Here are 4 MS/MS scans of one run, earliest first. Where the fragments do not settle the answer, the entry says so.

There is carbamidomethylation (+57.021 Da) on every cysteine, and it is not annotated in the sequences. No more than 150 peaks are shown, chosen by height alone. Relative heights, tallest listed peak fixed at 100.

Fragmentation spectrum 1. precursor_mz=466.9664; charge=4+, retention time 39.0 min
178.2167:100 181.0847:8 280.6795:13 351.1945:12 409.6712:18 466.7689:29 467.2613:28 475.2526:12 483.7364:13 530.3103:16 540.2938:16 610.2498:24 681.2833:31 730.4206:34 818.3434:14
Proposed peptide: APK[GG]TTAEAYHAGMCSR
Estimated confidence: tentative, 60%
Could also be: something else [tentative, 40%]
Ions assigned: 681.2833 y6, 610.2498 y5, 409.6712 y7(2+), 818.3434 y7

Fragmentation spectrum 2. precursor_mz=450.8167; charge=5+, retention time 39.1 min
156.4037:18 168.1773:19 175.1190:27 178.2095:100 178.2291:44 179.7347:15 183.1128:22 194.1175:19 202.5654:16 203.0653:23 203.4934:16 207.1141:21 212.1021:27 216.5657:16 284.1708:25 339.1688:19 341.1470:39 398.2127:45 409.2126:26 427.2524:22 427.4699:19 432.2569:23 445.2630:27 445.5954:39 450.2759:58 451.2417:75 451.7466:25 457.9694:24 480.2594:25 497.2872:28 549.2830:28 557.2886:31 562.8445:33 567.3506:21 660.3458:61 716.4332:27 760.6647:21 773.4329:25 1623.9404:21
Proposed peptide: NPHAAK[GG]DSSDPNELYVNHK
Estimated confidence: good, 90%
Could also be: n/a
Ions assigned: 660.3458 y5, 398.2127 y3, 341.1470 internal PNE, 557.2886 y9(2+), 497.2872 y4, 212.1021 b2, 480.2594 y4-NH3, 284.1708 y2, 773.4329 y6

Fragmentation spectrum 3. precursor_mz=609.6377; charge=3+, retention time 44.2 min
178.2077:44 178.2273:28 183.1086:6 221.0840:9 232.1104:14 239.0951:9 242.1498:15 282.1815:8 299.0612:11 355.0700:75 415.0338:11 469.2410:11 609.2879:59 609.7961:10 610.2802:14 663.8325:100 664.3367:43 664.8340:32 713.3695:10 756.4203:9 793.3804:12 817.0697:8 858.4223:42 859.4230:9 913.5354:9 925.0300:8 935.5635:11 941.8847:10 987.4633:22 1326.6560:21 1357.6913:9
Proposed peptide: IQCVPK[GG]EPHSFQSR
Estimated confidence: good, 90%
Could also be: n/a
Ions assigned: 663.8325 y10(2+), 664.3367 y10(2+) M+1, 858.4223 y7, 664.8340 y10(2+) M+2, 987.4633 y8, 1326.6560 y10, 242.1498 b2, 793.3804 y12(2+), 469.2410 internal PK[GG]E, 713.3695 y11(2+), 859.4230 y7 M+1

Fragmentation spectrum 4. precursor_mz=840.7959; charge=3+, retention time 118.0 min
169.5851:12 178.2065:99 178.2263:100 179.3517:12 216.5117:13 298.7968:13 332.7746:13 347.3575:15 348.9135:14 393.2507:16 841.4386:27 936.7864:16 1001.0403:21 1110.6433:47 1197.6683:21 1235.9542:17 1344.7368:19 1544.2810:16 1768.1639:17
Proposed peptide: [Gln->pyro-Glu]-QIPVVGSVLNWFSPVQALQK[GG]GR
Estimated confidence: tentative, 60%
Could also be: something else [tentative, 40%]
Ions assigned: 1110.6433 y9, 1197.6683 y10, 1001.0403 y17(2+), 1344.7368 y11

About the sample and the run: Source organism: Homo sapiens. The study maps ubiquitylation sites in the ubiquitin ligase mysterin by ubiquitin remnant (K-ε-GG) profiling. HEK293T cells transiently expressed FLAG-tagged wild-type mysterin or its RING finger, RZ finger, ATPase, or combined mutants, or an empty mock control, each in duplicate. Recorded for this sample: strain: HEK293T; material: cells; genotype: mysterin RING finger mutant (H4014N) overexpression; extract: K-ε-GG ubiquitin remnant peptide enrichment. Proteolytic enzyme: trypsin. Instrument used: Orbitrap Fusion Lumos. Fragmentation used: HCD.